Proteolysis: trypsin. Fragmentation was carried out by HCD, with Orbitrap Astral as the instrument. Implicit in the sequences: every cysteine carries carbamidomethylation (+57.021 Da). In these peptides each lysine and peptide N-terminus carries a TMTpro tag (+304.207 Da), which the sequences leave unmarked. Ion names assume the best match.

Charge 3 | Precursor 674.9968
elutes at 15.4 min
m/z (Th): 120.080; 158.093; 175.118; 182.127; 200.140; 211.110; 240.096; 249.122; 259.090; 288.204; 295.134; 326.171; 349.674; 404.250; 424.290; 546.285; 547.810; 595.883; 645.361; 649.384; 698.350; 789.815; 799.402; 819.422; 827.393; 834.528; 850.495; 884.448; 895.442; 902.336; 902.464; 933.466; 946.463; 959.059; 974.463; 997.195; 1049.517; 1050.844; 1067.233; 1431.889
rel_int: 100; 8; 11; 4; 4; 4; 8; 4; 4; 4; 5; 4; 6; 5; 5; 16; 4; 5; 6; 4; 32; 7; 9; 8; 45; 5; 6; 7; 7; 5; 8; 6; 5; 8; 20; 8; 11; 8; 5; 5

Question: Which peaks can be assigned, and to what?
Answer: 175.118: y(1), 288.204: y(2), 546.285: y(4), 645.361: y(5), 902.464: y(7), 1049.517: y(8), 698.350: b(3), 827.393: b(4), 974.463: b(5), 158.093: y(1)-NH3, 884.448: y(7)-H2O, 424.290: a(1), 799.402: a(4), 946.463: a(5), 259.090: internal EE, 120.080: imm(F)

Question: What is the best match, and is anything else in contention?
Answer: FMDEFFEQVEEIR
Confidence: almost certain

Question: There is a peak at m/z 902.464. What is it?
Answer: m/z 902.464: y(7), the last 7 residues (EQVEEIR), charge 1+.

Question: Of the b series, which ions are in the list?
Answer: b3, b4 and b5.